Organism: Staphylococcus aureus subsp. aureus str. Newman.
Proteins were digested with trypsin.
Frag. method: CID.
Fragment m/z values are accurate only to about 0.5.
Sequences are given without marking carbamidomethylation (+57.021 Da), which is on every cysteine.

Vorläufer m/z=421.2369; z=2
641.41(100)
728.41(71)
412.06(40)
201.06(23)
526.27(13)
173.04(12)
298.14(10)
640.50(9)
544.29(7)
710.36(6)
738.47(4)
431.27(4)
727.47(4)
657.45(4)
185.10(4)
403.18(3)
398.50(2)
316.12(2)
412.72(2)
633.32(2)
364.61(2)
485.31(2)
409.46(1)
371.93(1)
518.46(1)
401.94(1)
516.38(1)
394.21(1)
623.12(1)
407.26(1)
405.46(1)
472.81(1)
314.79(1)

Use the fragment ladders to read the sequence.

A neutral mass of 840.459 Da follows from the precursor at m/z 421.2369 with charge 2+.

Starting from water plus a proton (19.018), the y series reads from the C-terminus:
y? 185.10: +166.08 = residues left unassigned
y? 641.41: +456.31 = residues left unassigned
y? 728.41: +87.00 = S
Final y -> MH+: 113.06 = L/I

b-ion ladder, read starting at the N-terminus, from a single proton (1.007):
b2 201.06: +200.05 = a gap that may be A + E, or L/I + S, or T + V (this step gives no order)
b3 316.12: +115.06 = D
b4 431.27: +115.15 = D
b5 544.29: +113.02 = L/I
b6 657.45: +113.16 = L/I
End of the b ladder to MH+ - H2O: 166.01 = residues left unassigned

Putting the steps together: LSDDLL[gap 166.08]. This is not a full sequence. I and L are not distinguished.

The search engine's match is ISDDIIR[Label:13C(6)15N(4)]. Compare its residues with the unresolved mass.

- R[Label:13C(6)15N(4)]: calculated 166.109, observed 166.08
Whole peptide: calculated 840.458 Da, measured 840.459.

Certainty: 99%
Identified fragments: y1 +R[Label:13C(6)15N(4)] (185.10), y5 (641.41), y6 +S (728.41), b2 +IS (201.06), b3 +D (316.12), b4 +D (431.27), b5 +I (544.29), b6 +I (657.45), y6-H2O (710.36), a2 (173.04), a4 (403.18), y2 or b3-H2O (298.14), y4 or b5-H2O (526.27), parent-H2O²⁺ (412.06)